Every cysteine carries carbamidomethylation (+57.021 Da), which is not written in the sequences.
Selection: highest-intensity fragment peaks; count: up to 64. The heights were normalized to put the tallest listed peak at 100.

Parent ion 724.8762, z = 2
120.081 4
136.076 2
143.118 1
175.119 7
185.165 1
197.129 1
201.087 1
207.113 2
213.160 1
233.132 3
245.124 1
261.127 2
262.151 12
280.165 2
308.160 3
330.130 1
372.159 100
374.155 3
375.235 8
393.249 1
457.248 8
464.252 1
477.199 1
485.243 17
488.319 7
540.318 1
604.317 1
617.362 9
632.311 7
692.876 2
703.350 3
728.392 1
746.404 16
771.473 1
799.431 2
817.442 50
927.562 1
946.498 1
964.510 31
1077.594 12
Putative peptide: [-17.0265]-QLM[+15.9949]LFAEEILSR - very high, 99%
Chemical formula: C65H105N15O20S
Explained intensity: 95%
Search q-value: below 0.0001
Measured neutral mass: 1447.738 Da
Order taken from the database: Q1-M3
Fragment ions:
y1: 175.12
y2: 262.15
y3: 375.24
y4: 488.32
y5: 617.36
y6: 746.40
y7: 817.44
y8: 964.51
y9: 1077.59
b3: 372.16
b4: 485.24
b5: 632.31
b6: 703.35
y2-17: 245.12
y6-18: 728.39
y7-18: 799.43
y8-18: 946.50
b2-18: 207.11
b3-64: 308.16
a2: 197.13
a4: 457.25
a5: 604.32
prec-64^2+: 692.88
int AE: 201.09
int LM[+15.9949]-28: 233.13
int LM[+15.9949]: 261.13
int AEE: 330.13
int FAEE: 477.20
immonium F: 120.08

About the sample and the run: The sample under study is from Cupriavidus necator H16. Experimental condition: strain: H16 (DSM 428); genome: GCA_000009285.2; material: whole cells; setting: chemostat steady state; medium: minimal medium, ammonium limitation (fructose carbon source); dilution rate: 0.25 per hour. Enzyme used for proteolysis: trypsin. Instrument and fragmentation method: Q Exactive HF, HCD.